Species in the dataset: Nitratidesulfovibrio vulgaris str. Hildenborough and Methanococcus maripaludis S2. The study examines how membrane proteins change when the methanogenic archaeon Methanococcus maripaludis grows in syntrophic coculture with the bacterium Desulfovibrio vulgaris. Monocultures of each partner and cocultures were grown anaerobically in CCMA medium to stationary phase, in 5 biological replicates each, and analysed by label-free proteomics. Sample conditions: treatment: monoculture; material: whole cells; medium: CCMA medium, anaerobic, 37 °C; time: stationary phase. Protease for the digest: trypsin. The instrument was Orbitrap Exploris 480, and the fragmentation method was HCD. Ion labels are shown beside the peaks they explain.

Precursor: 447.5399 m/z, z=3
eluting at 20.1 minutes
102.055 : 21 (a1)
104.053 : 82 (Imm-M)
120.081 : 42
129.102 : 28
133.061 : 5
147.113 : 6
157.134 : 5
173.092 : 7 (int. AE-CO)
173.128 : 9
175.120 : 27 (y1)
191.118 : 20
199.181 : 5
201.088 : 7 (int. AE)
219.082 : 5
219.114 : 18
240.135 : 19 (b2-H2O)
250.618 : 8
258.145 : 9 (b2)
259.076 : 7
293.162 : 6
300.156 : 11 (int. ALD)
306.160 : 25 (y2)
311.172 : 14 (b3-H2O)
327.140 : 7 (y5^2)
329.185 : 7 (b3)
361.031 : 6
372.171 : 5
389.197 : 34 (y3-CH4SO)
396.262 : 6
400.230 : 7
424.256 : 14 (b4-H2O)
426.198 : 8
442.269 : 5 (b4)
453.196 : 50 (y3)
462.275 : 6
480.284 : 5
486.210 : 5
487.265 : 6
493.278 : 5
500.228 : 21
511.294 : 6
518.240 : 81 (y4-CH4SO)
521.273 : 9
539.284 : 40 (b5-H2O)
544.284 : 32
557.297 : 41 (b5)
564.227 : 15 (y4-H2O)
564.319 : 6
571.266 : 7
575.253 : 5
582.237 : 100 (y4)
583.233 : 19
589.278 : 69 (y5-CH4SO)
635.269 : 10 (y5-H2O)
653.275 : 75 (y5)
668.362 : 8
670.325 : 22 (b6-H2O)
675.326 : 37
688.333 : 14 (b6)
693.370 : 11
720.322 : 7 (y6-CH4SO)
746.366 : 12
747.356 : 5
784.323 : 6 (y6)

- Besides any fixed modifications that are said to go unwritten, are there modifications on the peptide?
  Yes. What should be reported: oxidation on M9.

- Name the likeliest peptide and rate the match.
  - EKALDMAEM[Oxidation]MR - 0.90
- EKALDMAEMM[Oxidation]R - 0.10
Localization is not certain.

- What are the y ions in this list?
  y1, y2, y3, y4, y5 and y6.

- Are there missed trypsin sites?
  Total missed: 1 (after K2).